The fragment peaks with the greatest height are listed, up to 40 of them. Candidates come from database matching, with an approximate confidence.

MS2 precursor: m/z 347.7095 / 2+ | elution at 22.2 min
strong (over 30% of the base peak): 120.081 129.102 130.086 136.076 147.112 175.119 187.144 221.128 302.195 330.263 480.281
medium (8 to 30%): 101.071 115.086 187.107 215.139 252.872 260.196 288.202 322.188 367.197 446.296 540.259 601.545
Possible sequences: not identified
Measured neutral mass: 693.404 Da

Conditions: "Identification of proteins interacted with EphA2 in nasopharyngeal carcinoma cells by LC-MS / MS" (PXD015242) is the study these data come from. This one is from Homo sapiens. The sample: strain: 5-8F nasopharyngeal carcinoma cell line; material: cell lysate; health: nasopharyngeal carcinoma; extract: anti-EphA2 co-immunoprecipitate, SDS-PAGE in-gel tryptic digest. The sample was digested using trypsin. Fragment spectra were generated by HCD and measured on Q Exactive.